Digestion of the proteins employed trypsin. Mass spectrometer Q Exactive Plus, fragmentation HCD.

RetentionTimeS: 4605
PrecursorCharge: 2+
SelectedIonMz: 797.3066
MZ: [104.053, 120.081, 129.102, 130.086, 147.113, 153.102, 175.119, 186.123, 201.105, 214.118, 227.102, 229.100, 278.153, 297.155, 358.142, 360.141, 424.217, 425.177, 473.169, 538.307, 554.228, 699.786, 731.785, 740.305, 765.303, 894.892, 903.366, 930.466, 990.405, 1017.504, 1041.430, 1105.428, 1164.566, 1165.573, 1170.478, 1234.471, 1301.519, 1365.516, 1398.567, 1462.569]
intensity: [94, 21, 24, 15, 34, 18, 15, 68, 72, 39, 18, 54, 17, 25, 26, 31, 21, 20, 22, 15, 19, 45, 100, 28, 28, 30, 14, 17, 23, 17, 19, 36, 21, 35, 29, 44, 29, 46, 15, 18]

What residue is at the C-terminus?
Lysine (K).

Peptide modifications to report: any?
Yes. Modification(s): oxidation on M10.

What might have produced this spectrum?
MPMEDSYWEM(ox)MK
Assignment confidence: probable, 95%

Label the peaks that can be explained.
imm M	104.05
y1-H2O	129.10
y1-NH3	130.09
y1	147.11
a2	201.11
b2	229.10
y2	278.15
internal PME	358.14
b3	360.14
internal PMED	473.17
y4	554.23
y11-CH4SO++	699.79
y11++	731.79
y5	740.31
precursor-CH4SO++	765.30
y6	903.37
y7	990.41
y8-CH4SO	1041.43
y8	1105.43
y9-CH4SO	1170.48
y9	1234.47
y10-CH4SO	1301.52
y10	1365.52
y11-CH4SO	1398.57
y11	1462.57